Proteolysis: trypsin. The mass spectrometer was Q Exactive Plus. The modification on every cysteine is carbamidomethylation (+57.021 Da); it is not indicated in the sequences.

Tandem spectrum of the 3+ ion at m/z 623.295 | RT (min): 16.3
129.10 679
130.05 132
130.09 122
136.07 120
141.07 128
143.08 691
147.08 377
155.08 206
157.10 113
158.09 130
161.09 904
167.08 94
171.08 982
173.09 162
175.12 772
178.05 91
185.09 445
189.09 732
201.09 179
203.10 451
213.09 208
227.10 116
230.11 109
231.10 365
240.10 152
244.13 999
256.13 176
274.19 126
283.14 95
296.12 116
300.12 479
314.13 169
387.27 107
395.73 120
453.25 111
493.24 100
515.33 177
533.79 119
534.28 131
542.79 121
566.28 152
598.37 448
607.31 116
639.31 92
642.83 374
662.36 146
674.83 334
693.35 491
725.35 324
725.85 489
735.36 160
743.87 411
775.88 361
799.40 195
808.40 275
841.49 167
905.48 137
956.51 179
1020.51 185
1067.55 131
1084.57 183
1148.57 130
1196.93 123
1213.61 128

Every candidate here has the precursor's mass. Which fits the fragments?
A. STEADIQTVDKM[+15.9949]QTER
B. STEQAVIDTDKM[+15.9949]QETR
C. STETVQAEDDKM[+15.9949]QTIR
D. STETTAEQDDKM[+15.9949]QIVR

STETTAEQDDKM[+15.9949]QIVR, choice D. The b and y ion matches total 4 for A, 4 for B, 4 for C and 15 for D.

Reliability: 99%
Fragment ions: y1 = 175.12, y2 = 274.19, y3 = 387.27, y4 = 515.33, y5 = 662.36, y6^2+ = 395.73, y7 = 905.48, y7^2+ = 453.25, y8 = 1020.51, y9 = 1148.57, y10^2+ = 639.31, y11^2+ = 674.83, y12^2+ = 725.35, y13^2+ = 775.88, b2 = 189.09, y1-NH3 = 158.09, y5-CH4SO = 598.37, y8-CH4SO = 956.51, y9-CH4SO = 1084.57, y9-NH3^2+ = 566.28, y10-CH4SO = 1213.61, y10-CH4SO^2+ = 607.31, y11-CH4SO^2+ = 642.83, y12-CH4SO^2+ = 693.35, b2-H2O = 171.08, b3-H2O = 300.12, a2 = 161.09, y12^2+ iso1 = 725.85